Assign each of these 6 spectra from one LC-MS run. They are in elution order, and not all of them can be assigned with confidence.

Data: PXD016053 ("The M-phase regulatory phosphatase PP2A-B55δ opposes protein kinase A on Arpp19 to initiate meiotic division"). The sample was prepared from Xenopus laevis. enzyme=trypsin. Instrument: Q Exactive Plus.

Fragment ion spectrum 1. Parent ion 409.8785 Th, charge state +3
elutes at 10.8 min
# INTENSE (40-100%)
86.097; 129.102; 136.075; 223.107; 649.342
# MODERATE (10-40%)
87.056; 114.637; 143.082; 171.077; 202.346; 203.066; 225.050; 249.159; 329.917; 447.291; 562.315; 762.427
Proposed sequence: NTSYISDATKK 0.90
Intensity explained: 70%
Assigned peaks:
y4	447.291
y5 +D	562.315
y6 +S	649.342
y7 +I	762.427
y1-H2O	129.102
a1	87.056
internal-SD	203.066
immonium L/I	86.097
immonium Y	136.075

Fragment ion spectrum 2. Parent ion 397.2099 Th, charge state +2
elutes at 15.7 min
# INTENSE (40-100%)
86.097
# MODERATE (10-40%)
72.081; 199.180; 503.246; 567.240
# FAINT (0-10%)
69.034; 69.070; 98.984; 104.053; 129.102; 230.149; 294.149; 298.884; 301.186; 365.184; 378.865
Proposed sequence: IISDAM(ox)K 0.50; another sequence or form 0.50
Assigned peaks:
y2 +M(ox)K	294.149
y3 +A	365.184
y5 +SD	567.240
y1-H2O	129.102
y2-CH4SO	230.149
y3-CH4SO	301.186
y5-CH4SO	503.246
a2	199.180
immonium L/I	86.097
immonium M	104.053

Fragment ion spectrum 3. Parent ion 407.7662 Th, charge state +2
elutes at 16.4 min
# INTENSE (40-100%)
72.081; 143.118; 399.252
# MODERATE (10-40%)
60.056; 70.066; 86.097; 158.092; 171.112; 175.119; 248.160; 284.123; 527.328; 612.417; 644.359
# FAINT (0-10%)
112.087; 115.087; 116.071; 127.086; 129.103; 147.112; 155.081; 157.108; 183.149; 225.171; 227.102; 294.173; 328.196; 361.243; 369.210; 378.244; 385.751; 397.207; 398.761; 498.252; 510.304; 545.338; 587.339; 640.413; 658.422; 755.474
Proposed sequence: RLTVGLR 0.85; another sequence or form 0.15
Intensity explained: 42%
Assigned peaks:
y1 +R	175.119
y5	545.338
y6 +L	658.422
b5	527.328
b6 +L	640.413
y1-H2O	157.108
y1-NH3	158.092
y3-NH3	328.196
b5-NH3	510.304
a6	612.417
prec-H2O^2+	398.761
prec-NH3^2+	399.252
immonium V	72.081
immonium L/I	86.097
immonium R-NH3	112.087

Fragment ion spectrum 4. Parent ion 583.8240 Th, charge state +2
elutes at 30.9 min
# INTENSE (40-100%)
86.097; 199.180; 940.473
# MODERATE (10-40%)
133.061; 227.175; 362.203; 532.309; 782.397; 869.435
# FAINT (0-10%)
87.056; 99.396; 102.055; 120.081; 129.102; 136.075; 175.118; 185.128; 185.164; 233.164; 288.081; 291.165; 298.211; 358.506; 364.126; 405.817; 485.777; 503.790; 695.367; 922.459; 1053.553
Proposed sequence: LIAQHWKDR 0.50; another sequence or form 0.50
Assigned peaks:
y1 +R	175.118
y6	869.435
y7 +A	940.473
y8 +I	1053.553
b2 +LI	227.175
b3 +A	298.211
y7-H2O	922.459
a2	199.180
internal-IA	185.128
immonium L/I	86.097

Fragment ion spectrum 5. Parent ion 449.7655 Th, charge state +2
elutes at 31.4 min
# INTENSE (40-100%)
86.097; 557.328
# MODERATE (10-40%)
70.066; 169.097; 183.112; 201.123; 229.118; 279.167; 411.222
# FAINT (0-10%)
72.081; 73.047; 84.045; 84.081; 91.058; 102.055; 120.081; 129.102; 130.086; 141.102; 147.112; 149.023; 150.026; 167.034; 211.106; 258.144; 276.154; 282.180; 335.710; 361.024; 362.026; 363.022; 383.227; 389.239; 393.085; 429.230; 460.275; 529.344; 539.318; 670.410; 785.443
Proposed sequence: EVLPALEK 0.98
Intensity explained: 82%
Assigned peaks:
y1 +K	147.112
y2 +E	276.154
y3 +L	389.239
y4 +A	460.275
y5 +P	557.328
y5^2+	279.167
y6 +L	670.410
y6^2+	335.710
b2 +EV	229.118
y1-H2O	129.102
y1-NH3	130.086
y2-H2O	258.144
y5-H2O	539.318
b2-H2O	211.106
a1	102.055
a2	201.123
internal-PA-CO	141.102
internal-PA	169.097
internal-LPA	282.180
internal-PALE	411.222
immonium P	70.066
immonium V	72.081
immonium E-H2O	84.045
immonium K-NH3	84.081
immonium L/I	86.097

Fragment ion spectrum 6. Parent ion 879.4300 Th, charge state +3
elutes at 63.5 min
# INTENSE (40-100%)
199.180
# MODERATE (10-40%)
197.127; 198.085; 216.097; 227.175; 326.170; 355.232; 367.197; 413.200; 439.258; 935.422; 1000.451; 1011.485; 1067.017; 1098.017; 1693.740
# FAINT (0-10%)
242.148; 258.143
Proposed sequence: IIQSPVEIGYDAMHAEFVNM(ox)VEK 0.50; IIQSPVEIGYDAM(ox)HAEFVNMVEK 0.10; another sequence or form 0.40
Too few site-determining ions to place the modification firmly.
Assigned peaks (best match):
y8	1011.485
y16^2+	935.422
y19^2+ +PVE	1098.017
b2 +II	227.175
b3 +Q	355.232
y2-H2O	258.143
a2	199.180
internal-PV	197.127
internal-QS	216.097
internal-IQ	242.148
internal-PVE	326.170
internal-SPVE	413.200
internal-PVEI	439.258